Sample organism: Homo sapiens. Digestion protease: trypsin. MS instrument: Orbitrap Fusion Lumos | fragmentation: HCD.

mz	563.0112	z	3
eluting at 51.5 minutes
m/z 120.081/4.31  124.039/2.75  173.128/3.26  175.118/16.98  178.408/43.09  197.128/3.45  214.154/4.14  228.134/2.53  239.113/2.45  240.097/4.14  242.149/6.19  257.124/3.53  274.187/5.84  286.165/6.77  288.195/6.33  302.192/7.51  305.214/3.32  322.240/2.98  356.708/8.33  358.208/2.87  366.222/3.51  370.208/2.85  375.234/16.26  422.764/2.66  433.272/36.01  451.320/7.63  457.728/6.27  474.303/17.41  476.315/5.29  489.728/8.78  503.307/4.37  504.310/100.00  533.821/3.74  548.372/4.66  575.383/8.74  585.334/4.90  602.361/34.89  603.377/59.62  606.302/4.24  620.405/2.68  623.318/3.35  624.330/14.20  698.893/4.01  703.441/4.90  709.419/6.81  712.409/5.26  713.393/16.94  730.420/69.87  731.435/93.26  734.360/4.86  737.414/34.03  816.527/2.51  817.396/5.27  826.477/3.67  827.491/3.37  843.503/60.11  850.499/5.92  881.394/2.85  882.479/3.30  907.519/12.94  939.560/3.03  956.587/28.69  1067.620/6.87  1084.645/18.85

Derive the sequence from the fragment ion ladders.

The precursor sits at m/z 563.0112 with charge 3+, so the neutral mass is 1686.012 Da.

y series from the C-terminal end, starting value H2O + H+ (19.018):
y1 175.118: +156.100 = R
y2 274.187: +99.069 = V
y3 375.234: +101.047 = T
y4 474.303: +99.069 = V
y5 602.361: +128.058 = Q
y6 730.420: +128.059 = Q
y7 843.503: +113.083 = L/I
y8 956.587: +113.084 = L/I
y9 1084.645: +128.058 = Q
The last y ion falls 602.37 short of MH+, which corresponds to an open gap

b ladder as read from the N-terminus, with a proton (1.007) as the base:
b1 433.272: +432.265 = Q with the terminal +304.21
b2 504.310: +71.038 = A
b3 603.377: +99.067 = V
b4 731.435: +128.058 = Q

Matched to [+304.2071]-QAVQILQQVTVR, 1686.011 Da calc. The ladders do not distinguish L from I.

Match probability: 0.99
Fragment annotation: 175.118 (y1); 274.187 (y2); 375.234 (y3); 474.303 (y4); 602.361 (y5); 730.420 (y6); 843.503 (y7); 956.587 (y8); 1084.645 (y9); 433.272 (b1); 504.310 (b2); 603.377 (b3); 731.435 (b4); 358.208 (y3-NH3); 585.334 (y5-NH3); 712.409 (y6-H2O); 713.393 (y6-NH3); 356.708 (y6-H2O(2+)); 826.477 (y7-NH3); 939.560 (y8-NH3); 1067.620 (y9-NH3); 533.821 (y9-H2O(2+)); 827.491 (b5-NH3); 476.315 (a2); 575.383 (a3); 703.441 (a4); 214.154 (internal-QI-CO); 228.134 (internal-VQ); 242.149 (internal-QI); 257.124 (internal-QQ); 370.208 (internal-LQQ); 305.214 (intact tag)